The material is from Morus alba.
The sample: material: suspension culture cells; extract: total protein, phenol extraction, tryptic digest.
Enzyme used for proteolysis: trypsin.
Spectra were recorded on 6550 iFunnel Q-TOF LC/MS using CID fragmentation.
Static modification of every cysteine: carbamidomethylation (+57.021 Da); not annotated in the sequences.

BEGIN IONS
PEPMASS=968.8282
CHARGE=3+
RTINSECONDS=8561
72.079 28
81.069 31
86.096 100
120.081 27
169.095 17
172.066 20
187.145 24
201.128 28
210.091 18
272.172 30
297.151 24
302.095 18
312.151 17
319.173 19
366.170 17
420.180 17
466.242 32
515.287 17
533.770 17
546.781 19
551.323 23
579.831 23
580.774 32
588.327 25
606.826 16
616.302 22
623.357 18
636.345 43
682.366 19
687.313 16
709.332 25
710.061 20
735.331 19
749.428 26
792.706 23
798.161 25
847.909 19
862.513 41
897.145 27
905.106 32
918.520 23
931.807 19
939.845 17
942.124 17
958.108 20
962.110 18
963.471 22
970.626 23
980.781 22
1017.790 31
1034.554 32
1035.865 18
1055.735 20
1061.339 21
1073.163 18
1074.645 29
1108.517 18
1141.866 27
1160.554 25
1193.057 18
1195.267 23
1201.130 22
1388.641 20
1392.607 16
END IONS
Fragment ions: y3+ +SGR = 319.173; y4+ +F = 466.242; y6+ +GL = 636.345; y7+ +I = 749.428; y8+ +L = 862.513; y11++ +PAA = 551.323; y12++ +G = 579.831; b10+ = 1160.554; b6-NH3+ = 687.313; immonium V = 72.079; immonium L/I = 86.096; immonium F = 120.081
Likeliest peptide: QGNIQYVEDIAEGLESGPAALIGLFSGR
Match confidence: good
Not ruled out: none in contention
PTMs: none | Explained intensity: 26% | Cleavages seen: 8 of 27 | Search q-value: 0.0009 | Protein: NADP-dependent alkenal double bond reductase P2 (L484_020362, W9S476) | Measured neutral mass: 2903.463 Da